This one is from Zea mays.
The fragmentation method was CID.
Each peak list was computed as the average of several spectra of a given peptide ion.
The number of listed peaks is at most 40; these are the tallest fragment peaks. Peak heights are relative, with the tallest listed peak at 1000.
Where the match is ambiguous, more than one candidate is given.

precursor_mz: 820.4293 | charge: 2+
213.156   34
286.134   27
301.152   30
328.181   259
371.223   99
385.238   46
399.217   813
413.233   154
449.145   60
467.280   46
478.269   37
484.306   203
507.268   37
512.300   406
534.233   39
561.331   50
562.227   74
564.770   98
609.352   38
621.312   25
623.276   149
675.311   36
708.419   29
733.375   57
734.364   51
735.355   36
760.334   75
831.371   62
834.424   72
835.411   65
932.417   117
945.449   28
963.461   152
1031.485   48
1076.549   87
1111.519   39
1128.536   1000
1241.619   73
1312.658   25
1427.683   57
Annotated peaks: y5 623.28 | y6 +H 760.33 | y7 +A 831.37 | y8 +T 932.42 | y9 +V 1031.49 | y10 +P 1128.54 | y10^2 564.77 | y11 +L 1241.62 | y11^2 621.31 | y12 +A 1312.66 | y13 +D 1427.68 | b2 +VI 213.16 | b3 +D 328.18 | b4 +A 399.22 | b5 +L 512.30 | b6 +P 609.35 | b7 +V 708.42 | y10-17 1111.52 | a4 371.22 | a5 484.31 | int IDAL 413.23
Putative IDs:
1. VIDALPVTAHPMTQF (99%)
Matched intensity: 79%
Order not shown by the fragments: V1-I2, P11-F15